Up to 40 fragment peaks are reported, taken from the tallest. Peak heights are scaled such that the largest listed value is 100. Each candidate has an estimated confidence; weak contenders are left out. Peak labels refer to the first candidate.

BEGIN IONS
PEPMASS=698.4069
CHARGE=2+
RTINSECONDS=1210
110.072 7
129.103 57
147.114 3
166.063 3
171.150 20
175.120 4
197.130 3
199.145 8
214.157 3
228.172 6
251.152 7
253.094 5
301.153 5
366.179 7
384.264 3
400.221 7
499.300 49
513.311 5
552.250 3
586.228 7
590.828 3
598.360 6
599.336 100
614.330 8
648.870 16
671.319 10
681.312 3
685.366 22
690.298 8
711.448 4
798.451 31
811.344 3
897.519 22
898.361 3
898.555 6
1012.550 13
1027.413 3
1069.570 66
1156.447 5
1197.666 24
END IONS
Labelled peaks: [(171.150, "a2"), (175.120, "y1"), (199.145, "b2"), (228.172, "int(VK)"), (301.153, "int(KGD)"), (384.264, "b4"), (400.221, "int(VKGD)"), (499.300, "y5"), (590.828, "y12-NH3 2+"), (598.360, "b6"), (599.336, "y12 2+"), (614.330, "y6"), (648.870, "y13 2+"), (685.366, "y7"), (711.448, "b7"), (798.451, "y8"), (1012.550, "y10"), (1069.570, "y11"), (1197.666, "y12")]
Possible peptides:
#1 VVKGDVLADGPGIR | very strong
Monoisotopic mass: 1394.7882 Da; Precursor error: +7.9 ppm; Share of listed intensity explained: 70%; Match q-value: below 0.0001; Source protein: DNA-directed RNA polymerase subunit beta (rpoB, A0A4P6HLU9); Residues: 777-790

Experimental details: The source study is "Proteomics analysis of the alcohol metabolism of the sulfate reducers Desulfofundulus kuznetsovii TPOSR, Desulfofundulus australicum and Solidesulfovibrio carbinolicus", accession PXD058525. Conditions of this sample: material: cells; genotype: wild type; treatment: electron donor: methanol; dose: 20 mM; medium: sulfate basal medium with cobalt and vitamin B12; time: mid-exponential phase. Proteolytic enzyme: trypsin. The instrument was Orbitrap Exploris 480, and the fragmentation method was HCD.